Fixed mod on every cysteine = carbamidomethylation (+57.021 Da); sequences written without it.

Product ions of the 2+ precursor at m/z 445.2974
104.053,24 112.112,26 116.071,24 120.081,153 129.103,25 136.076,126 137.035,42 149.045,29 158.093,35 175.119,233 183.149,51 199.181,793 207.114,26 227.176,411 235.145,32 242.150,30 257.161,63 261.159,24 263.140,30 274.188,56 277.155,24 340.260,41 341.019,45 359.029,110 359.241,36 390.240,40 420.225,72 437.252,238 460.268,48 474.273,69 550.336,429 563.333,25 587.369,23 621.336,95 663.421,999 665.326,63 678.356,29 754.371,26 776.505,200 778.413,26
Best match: LLLLYVR [almost certain, 99%]
Mods: none
Monoisotopic mass: 888.5797 Da
Mass error: +0.6 ppm
Matched intensity: 78%
Taxon: Bombyx mori
Neutral mass: 888.580 Da
Order not fixed by the main ion series: none
Fragment matches: 663.42 y(5), 199.18 a(2), 550.34 y(4), 227.18 b(2), 437.25 y(3), 175.12 y(1), 776.51 y(6), 136.08 imm. Y, 420.23 y(3)-NH3, 257.16 y(2)-NH3, 274.19 y(2), 340.26 b(3), 390.24 int(LLY), 158.09 y(1)-NH3, 235.15 int(YV-CO), 263.14 int(YV), 277.16 int(LY)

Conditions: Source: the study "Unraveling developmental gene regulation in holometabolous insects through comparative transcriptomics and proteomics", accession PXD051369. Organism of origin: Bombyx mori. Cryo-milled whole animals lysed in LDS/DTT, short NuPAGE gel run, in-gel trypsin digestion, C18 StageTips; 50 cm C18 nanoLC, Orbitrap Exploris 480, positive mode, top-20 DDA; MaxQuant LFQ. The sample: material: whole animal; time: pupa, day 3 post-pupation; stage: pupa. Proteins were proteolysed with trypsin. Instrument used: Orbitrap Exploris 480. Fragmentation used: HCD.